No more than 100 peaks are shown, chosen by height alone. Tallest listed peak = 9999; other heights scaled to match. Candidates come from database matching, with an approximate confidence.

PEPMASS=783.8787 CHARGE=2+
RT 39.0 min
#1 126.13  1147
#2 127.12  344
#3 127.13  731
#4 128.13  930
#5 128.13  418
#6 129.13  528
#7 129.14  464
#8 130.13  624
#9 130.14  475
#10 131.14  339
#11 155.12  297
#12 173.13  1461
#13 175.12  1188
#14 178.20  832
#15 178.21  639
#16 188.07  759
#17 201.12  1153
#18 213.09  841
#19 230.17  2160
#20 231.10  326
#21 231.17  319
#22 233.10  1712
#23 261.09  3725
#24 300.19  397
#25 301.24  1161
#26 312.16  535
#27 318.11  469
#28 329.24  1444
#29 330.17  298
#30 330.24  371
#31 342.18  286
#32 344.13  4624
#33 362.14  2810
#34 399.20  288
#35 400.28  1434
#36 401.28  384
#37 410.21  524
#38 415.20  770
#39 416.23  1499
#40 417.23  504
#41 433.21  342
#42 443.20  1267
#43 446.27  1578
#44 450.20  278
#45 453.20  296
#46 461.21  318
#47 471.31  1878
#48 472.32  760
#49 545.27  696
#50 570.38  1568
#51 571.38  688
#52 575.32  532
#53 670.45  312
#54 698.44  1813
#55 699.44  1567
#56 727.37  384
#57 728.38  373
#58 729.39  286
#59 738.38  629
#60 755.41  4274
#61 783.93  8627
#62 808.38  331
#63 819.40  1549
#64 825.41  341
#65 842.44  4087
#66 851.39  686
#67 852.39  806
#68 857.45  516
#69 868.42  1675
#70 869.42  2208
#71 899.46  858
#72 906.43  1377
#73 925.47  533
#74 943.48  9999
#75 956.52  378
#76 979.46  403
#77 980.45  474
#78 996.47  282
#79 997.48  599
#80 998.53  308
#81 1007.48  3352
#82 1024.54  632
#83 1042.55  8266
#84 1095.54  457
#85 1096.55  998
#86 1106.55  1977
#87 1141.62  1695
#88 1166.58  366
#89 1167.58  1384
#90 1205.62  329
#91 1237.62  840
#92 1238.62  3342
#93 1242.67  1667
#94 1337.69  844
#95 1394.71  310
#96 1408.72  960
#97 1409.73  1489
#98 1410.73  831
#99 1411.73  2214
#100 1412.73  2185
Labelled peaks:
175.12 y(1) +R
446.27 y(4) +GTI
575.32 y(5) +E
819.40 y(7) +PM(ox)
410.21 y(7)^2+
906.43 y(8) +S
1007.48 y(9) +T
1106.55 y(10) +V
1205.62 y(11) +V
261.09 b(2) +ME
362.14 b(3) +T
461.21 b(4) +V
755.41 y(7)-CH4SO
842.44 y(8)-CH4SO
943.48 y(9)-CH4SO
1042.55 y(10)-CH4SO
545.27 y(10)-NH3^2+
1141.62 y(11)-CH4SO
1242.67 y(12)-CH4SO
344.13 b(3)-H2O
443.20 b(4)-H2O
233.10 a(2)
433.21 a(4)
300.19 internal TVV
312.16 internal ETV-H2O
330.17 internal ETV
126.13 tag reporter
127.12 tag reporter
127.13 tag reporter
128.13 tag reporter
128.13 tag reporter
129.13 tag reporter
129.14 tag reporter
130.13 tag reporter
130.14 tag reporter
131.14 tag reporter
Ranked matches:
1. METVVTSPM(ox)EGTIR, 95%
PTMs: oxidation on M9 | Intensity explained: 50% | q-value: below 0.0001 | Observed mass: 1565.743 Da | Stretches of unproven order: M1-E2, P8-M9, G11-I13

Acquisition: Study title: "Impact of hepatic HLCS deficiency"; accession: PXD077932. Source species: Mus musculus. Proteins were digested with trypsin. Spectra were acquired by HCD fragmentation; the instrument was Orbitrap Fusion Lumos.